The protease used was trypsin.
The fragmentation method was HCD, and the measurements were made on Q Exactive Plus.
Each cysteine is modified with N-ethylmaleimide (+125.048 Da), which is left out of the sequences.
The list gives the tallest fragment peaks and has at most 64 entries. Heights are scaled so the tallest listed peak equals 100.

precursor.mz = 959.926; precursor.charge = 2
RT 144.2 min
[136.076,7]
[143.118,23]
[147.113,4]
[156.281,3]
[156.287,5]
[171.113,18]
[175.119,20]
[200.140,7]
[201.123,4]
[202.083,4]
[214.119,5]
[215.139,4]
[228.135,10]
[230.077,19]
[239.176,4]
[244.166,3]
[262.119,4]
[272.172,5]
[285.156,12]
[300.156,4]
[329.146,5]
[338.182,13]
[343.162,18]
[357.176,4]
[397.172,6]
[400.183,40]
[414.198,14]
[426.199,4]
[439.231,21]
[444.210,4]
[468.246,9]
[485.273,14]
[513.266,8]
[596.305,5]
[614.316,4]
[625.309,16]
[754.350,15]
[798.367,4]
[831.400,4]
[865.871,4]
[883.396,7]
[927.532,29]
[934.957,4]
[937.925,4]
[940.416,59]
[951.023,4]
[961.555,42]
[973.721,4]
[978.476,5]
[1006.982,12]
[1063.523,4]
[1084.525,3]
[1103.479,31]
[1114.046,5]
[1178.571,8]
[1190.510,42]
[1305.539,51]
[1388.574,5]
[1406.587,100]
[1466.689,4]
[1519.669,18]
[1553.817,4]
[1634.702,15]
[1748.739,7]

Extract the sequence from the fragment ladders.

The precursor, m/z 959.926 with charge state 2+, has neutral mass 1917.837 Da.

y series read C-terminus first; origin at water plus a proton (19.018):
y1 175.119: +156.101 = R
y2 338.182: +163.063 = Y
y3 439.231: +101.049 = T
y4 625.309: +186.078 = W
y5 754.350: +129.041 = E
y6 883.396: +129.046 = perhaps E
y7 940.416: +57.020 = G
y8 1103.479: +163.063 = Y
y9 1190.510: +87.031 = S
y10 1305.539: +115.029 = D
y11 1406.587: +101.048 = T
y12 1519.669: +113.082 = L/I
y13 1634.702: +115.033 = D
y14 1748.739: +114.037 = N
Step from the final y ion to the whole peptide (MH+): 170.11 = a gap (could be A + V, or G + L/I, in either order)

For the b series, read from the N-terminus and start from a proton (1.007):
b2 171.113: +170.106 = a gap (could be A + V, or G + L/I, in either order)
b3 285.156: +114.043 = N
b4 400.183: +115.027 = D
b5 513.266: +113.083 = L/I
b6 614.316: +101.050 = T

These singly charged ions give only part of the sequence: <170.106>NDLTDSYG<129.046>EWTYR. Leu and Ile weigh the same, so both are written L.

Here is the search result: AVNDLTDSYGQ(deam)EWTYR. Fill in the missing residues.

AV weighs 170.106, for the gap of 170.106.
Q(deam) weighs 129.043, for the gap of 129.046.
Total: 1917.838 Da calculated, 1917.837 Da from the precursor.

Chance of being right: 0.99
Interpreted peaks:
175.119	y1
338.182	y2
439.231	y3
625.309	y4
754.350	y5
883.396	y6
940.416	y7
1103.479	y8
1190.510	y9
1305.539	y10
1406.587	y11
1519.669	y12
1634.702	y13
1748.739	y14
171.113	b2
285.156	b3
400.183	b4
513.266	b5
614.316	b6
1388.574	y11-H2O
865.871	y14-H2O 2+
596.305	b6-H2O
798.367	b8-H2O
143.118	a2
485.273	a5
202.083	internal-ND-CO
214.119	internal-VN
215.139	internal-LT
230.077	internal-ND
329.146	internal-VND
343.162	internal-NDL
444.210	internal-NDLT
136.076	Y immonium